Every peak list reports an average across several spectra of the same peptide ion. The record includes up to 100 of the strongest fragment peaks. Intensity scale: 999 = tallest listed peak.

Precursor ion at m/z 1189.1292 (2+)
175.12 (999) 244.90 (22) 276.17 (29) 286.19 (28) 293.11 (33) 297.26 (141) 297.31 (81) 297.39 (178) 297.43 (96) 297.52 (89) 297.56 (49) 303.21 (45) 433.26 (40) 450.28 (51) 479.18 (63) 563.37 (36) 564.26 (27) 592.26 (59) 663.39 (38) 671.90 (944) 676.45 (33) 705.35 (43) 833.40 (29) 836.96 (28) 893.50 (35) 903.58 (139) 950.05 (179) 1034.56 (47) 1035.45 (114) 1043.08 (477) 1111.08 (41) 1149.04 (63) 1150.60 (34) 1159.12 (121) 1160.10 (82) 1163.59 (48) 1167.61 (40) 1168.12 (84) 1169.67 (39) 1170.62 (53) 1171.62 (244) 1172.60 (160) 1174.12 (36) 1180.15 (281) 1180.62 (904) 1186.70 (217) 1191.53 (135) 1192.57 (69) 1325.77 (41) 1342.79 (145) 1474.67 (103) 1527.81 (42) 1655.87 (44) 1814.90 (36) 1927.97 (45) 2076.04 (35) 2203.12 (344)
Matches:
  YEGEIIQSDRPGENILLFKR (prob. 99%)
Share of listed intensity explained: 71%
Protein match: Lactaldehyde dehydrogenase (aldA, P25553)
Residues: 122-141
Order taken from the database: Y1-E2, G3-E4, S8-D9, P11-E13, N14-I15
Fragment annotation: 175.12 -> y(1) | 276.17 -> internal FK | 286.19 -> y(2)-NH3 | 293.11 -> b(2) | 303.21 -> y(2) | 433.26 -> y(3)-NH3 | 450.28 -> y(3) | 479.18 -> b(4) | 563.37 -> y(4) | 564.26 -> a(5) | 592.26 -> b(5) | 663.39 -> y(11)-NH3(2+) | 671.90 -> y(11)(2+) | 676.45 -> y(5) | 705.35 -> b(6) | 833.40 -> b(7) | 836.96 -> y(14)(2+) | 893.50 -> y(15)(2+) | 903.58 -> y(7) | 950.05 -> y(16)(2+) | 1034.56 -> y(18)-NH3(2+) | 1035.45 -> b(9) | 1043.08 -> y(18)(2+) | 1169.67 -> y(10)-NH3 | 1180.62 -> prec-NH3(2+) | 1186.70 -> y(10) | 1325.77 -> y(11)-NH3 | 1342.79 -> y(11) | 1474.67 -> b(13) | 1527.81 -> y(13)-NH3 | 1655.87 -> y(14)-NH3 | 1814.90 -> b(16) | 1927.97 -> b(17) | 2203.12 -> b(19)

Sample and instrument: organism=Escherichia coli. The experiment used HCD for fragmentation.